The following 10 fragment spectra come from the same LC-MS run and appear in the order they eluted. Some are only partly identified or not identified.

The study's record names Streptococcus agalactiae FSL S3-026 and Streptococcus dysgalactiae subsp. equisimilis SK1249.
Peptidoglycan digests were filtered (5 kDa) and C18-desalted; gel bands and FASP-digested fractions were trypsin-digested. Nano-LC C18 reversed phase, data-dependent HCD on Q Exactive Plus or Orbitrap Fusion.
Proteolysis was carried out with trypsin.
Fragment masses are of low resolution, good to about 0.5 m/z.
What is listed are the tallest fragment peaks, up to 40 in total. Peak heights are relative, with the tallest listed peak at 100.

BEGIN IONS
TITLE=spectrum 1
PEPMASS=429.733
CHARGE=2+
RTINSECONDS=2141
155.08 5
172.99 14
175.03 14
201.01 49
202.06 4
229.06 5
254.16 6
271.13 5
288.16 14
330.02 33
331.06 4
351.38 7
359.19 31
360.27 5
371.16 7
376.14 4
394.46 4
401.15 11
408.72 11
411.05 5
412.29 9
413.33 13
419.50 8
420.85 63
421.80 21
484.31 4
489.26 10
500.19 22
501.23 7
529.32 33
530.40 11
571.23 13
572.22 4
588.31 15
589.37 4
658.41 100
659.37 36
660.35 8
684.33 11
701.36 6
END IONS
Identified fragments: 175.03 (y1), 288.16 (y2), 359.19 (y3), 529.32 (y5), 658.41 (y6), 201.01 (b2), 330.02 (b3), 500.19 (b5), 571.23 (b6), 684.33 (b7), 271.13 (y2-NH3), 411.05 (b4-H2O), 172.99 (a2), 401.15 (a4), 420.85 (prec-H2O 2+), 360.27 (y3 M+1), 501.23 (b5 M+1), 530.40 (y5 M+1), 572.22 (b6 M+1), 659.37 (y6 M+1)
Hits:
#1 AEEVAALR	strong
Modified residues: none
Chemical formula: C36H63N11O13
Calculated monoisotopic mass: 857.4607 Da
Share of listed intensity explained: 75%
Order taken from the database: A1-E2, V4-A5

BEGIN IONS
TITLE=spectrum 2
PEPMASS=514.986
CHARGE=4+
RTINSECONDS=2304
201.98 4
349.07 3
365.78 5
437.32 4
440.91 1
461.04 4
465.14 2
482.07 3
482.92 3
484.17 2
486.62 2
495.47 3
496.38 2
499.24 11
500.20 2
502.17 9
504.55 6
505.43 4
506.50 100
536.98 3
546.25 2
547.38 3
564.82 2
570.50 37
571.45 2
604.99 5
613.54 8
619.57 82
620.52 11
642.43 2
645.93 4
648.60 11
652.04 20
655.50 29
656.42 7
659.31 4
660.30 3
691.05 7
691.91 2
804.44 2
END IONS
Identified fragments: 604.99 (y10 2+), 655.50 (y11 2+), 691.05 (y12 2+), 570.50 (y15 3+), 619.57 (y16 3+), 648.60 (y17 3+), 201.98 (b2), 349.07 (b3), 482.92 (b9 2+), 502.17 (y4-NH3), 546.25 (b5-H2O), 659.31 (b6-H2O)
Hits:
#1 NSFTNLATDNVHHSENTR	strong
Modified residues: none
Chemical formula: C84H129N29O32
Calculated monoisotopic mass: 2055.9358 Da
Share of listed intensity explained: 47%
Order taken from the database: T4-L6, N10-R18

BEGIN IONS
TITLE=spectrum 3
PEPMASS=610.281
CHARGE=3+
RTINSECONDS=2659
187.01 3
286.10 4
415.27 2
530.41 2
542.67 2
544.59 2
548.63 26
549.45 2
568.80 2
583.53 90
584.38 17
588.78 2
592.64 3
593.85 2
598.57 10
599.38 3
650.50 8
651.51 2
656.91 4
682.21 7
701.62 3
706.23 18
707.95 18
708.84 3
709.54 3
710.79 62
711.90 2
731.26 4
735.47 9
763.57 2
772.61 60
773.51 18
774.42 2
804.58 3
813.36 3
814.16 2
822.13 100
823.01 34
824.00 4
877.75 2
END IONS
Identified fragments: 709.54 (y6), 650.50 (y12 2+), 707.95 (y13 2+), 772.61 (y14 2+), 822.13 (y15 2+), 548.63 (y15 3+), 286.10 (b3), 415.27 (b4)
Hits:
#1 GEVEDGTVTMTFDKDGK	strong
Modified residues: none
Chemical formula: C76H121N19O31S
Calculated monoisotopic mass: 1827.8197 Da
Share of listed intensity explained: 40%
Order taken from the database: G1-E2, G6-T11, F12-K17

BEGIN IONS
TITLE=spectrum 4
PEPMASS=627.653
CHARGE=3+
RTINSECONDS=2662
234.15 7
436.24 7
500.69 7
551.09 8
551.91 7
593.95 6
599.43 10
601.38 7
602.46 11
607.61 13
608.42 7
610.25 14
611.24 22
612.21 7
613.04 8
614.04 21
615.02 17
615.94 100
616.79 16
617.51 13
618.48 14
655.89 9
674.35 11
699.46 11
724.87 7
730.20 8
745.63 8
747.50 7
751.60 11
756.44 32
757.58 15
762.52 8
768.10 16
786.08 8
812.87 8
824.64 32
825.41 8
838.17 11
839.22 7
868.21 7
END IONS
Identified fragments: 234.15 (y2), 762.52 (y7), 618.48 (b6), 611.24 (b12 2+), 768.10 (b15 2+), 824.64 (b16 2+), 868.21 (b17 2+), 838.17 (y16-H2O 2+), 601.38 (b6-NH3), 699.46 (b7-H2O), 436.24 (b9-H2O 2+)
Hits:
#1 TSLNTTVTATETDQAISK	weak

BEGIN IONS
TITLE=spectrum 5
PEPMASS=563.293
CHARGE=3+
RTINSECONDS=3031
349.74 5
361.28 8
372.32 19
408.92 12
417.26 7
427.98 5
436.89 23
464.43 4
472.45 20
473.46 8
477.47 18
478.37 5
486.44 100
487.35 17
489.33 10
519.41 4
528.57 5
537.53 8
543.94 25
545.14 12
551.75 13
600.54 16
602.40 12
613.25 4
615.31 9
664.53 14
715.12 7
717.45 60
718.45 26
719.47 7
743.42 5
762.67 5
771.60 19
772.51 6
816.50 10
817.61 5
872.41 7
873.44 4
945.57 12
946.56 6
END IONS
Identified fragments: 361.28 (y3), 489.33 (y4), 602.40 (y5), 717.45 (y6), 816.50 (y7), 408.92 (y7 2+), 945.57 (y8), 537.53 (y9 2+), 615.31 (b6), 743.42 (b7), 372.32 (b7 2+), 872.41 (b8), 436.89 (b8 2+), 486.44 (b9 2+), 543.94 (b10 2+), 600.54 (b11 2+), 664.53 (b12 2+), 715.12 (b13 2+), 771.60 (b14 2+), 464.43 (y8-H2O 2+), 477.47 (b9-H2O 2+), 417.26 (a4), 718.45 (y6 M+1), 817.61 (y7 M+1), 873.44 (b8 M+1), 946.56 (y8 M+1)
Hits:
#1 GSHYGIQEVDIQTLK	very strong
Modified residues: none
Chemical formula: C74H118N20O25
Calculated monoisotopic mass: 1686.8577 Da
Share of listed intensity explained: 79%
Order taken from the database: G1-I6

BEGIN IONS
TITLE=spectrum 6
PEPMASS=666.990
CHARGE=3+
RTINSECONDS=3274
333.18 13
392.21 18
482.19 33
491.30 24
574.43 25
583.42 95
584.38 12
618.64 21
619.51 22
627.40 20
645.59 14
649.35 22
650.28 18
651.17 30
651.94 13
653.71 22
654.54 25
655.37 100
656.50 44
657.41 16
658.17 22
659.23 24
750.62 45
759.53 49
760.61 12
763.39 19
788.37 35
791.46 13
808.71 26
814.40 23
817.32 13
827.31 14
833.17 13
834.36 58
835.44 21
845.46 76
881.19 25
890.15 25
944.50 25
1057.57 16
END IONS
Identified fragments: 333.18 (y3), 583.42 (y12 2+), 618.64 (y13 2+), 654.54 (y14 2+), 759.53 (y16 2+), 833.17 (y17 2+), 890.15 (y18 2+), 482.19 (b4), 763.39 (b7), 619.51 (b13 2+), 574.43 (y12-H2O 2+), 817.32 (b8-NH3), 834.36 (b8 or b17 2+)
Hits:
#1 GYNFPLAAGSTGTVSQDGTR	strong
Modified residues: none
Chemical formula: C85H131N25O31
Calculated monoisotopic mass: 1997.9443 Da
Share of listed intensity explained: 36%
Order taken from the database: G1-Y2, P5-L6, G9-T13, V14-D17, G18-R20

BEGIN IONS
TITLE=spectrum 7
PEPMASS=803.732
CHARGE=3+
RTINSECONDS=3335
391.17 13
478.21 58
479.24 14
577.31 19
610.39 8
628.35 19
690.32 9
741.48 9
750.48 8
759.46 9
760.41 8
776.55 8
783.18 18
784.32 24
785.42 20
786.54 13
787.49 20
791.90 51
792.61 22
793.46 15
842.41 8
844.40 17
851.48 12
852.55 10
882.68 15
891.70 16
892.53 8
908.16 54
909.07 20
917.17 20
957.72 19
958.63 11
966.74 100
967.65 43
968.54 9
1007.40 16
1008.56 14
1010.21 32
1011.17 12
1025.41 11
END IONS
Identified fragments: 391.17 (y3), 478.21 (y4), 577.31 (y5), 690.32 (y6), 891.70 (y17 2+), 628.35 (b6), 844.40 (b8), 759.46 (b15 2+), 917.17 (b18 2+), 966.74 (b19 2+), 1010.21 (b20 2+), 610.39 (b6-H2O), 750.48 (b15-H2O 2+), 851.48 (b17-H2O 2+), 908.16 (b18-H2O 2+), 479.24 (y4 M+1)
Hits:
#1 VSLNTISEGM(+15.99)TPEAATTIVSPM(+15.99)K	strong
Modified residues: oxidation on M10 and oxidation on M22
Chemical formula: C101H173N25O38S2
Calculated monoisotopic mass: 2408.1815 Da
Share of listed intensity explained: 50%
Order taken from the database: V1-I6, S7-E8, G9-A15, P21-K23

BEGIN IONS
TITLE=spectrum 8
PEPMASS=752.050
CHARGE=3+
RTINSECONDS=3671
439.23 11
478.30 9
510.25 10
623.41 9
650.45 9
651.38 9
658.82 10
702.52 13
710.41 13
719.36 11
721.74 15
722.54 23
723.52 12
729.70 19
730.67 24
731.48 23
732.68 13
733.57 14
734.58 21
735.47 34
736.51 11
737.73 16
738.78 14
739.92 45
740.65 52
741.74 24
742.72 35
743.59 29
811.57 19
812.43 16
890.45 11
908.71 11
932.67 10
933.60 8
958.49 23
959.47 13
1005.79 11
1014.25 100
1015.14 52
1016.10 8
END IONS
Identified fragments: 439.23 (y3), 510.25 (y4), 623.41 (y5), 710.41 (y6), 811.57 (y7), 958.49 (y8), 932.67 (y16 2+), 1014.25 (y17 2+), 719.36 (y18 3+), 722.54 (b12 2+), 908.71 (b16 2+), 959.47 (y8 M+1)
Hits:
#1 VQYLKPDTSTYFTSLAYEK	very strong
Modified residues: none
Chemical formula: C105H156N22O33
Calculated monoisotopic mass: 2253.1205 Da
Share of listed intensity explained: 31%
Order taken from the database: L4-Y11, Y17-K19

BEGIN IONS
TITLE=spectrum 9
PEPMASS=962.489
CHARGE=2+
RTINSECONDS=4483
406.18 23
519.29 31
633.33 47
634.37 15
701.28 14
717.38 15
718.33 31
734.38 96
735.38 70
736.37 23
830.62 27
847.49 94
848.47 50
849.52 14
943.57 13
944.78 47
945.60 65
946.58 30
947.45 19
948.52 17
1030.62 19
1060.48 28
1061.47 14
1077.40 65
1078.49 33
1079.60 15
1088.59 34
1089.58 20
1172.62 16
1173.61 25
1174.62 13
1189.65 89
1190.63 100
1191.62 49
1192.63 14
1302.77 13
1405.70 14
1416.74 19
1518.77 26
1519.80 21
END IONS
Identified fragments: 406.18 (y4), 519.29 (y5), 633.33 (y6), 734.38 (y7), 847.49 (y8), 1088.59 (y10), 1189.65 (y11), 1302.77 (y12), 1416.74 (y13), 830.62 (y15 2+), 1077.40 (b9), 1190.63 (b10), 1405.70 (b12), 1518.77 (b13), 943.57 (y9-NH3), 718.33 (b6-NH3), 1060.48 (b9-NH3), 1173.61 (b10-NH3), 717.38 (b6-H2O or y7-NH3), 1172.62 (b10-H2O or y11-NH3), 634.37 (y6 M+1), 848.47 (y8 M+1), 1061.47 (b9-NH3 M+1), 1078.49 (b9 M+1), 1089.58 (y10 M+1), 1174.62 (b10-NH3 M+1), 1191.62 (b10 M+1), 1519.80 (b13 M+1)
Hits:
#1 YTNENITQILTNLSDGK	very strong
Modified residues: none
Chemical formula: C82H134N22O31
Calculated monoisotopic mass: 1922.9585 Da
Share of listed intensity explained: 75%
Order taken from the database: Y1-T2, N3-E4, Q8-I9, S14-K17

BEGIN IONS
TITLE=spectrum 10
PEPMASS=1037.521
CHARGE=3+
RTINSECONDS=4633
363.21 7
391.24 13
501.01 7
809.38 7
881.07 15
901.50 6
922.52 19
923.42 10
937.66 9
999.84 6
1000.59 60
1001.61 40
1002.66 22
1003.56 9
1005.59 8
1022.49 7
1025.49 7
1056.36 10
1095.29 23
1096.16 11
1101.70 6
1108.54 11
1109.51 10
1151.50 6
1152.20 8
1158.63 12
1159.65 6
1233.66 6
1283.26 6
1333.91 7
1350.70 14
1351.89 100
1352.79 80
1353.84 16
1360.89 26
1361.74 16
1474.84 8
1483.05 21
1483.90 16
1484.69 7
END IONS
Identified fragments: 1000.59 (y9), 501.01 (y9 2+), 1101.70 (y10), 1158.63 (y11), 881.07 (y16 2+), 937.66 (y17 2+), 1095.29 (y19 2+), 1151.50 (y20 2+), 1360.89 (y24 2+), 391.24 (b4), 809.38 (b8), 922.52 (b9), 1108.54 (b10), 1350.70 (b12), 1005.59 (b18 2+), 1056.36 (b19 2+), 1483.05 (b27 2+), 1351.89 (y24-H2O 2+), 363.21 (a4), 923.42 (b9 M+1), 1001.61 (y9 M+1), 1159.65 (y11 M+1)
Hits:
#1 AYGVPSAYIWEINTEEEGTPDQITSLVK	strong
Modified residues: none
Chemical formula: C140H212N32O48
Calculated monoisotopic mass: 3109.5132 Da
Share of listed intensity explained: 63%
Order taken from the database: A1-V4, P5-Y8, N13-E17, P20-V27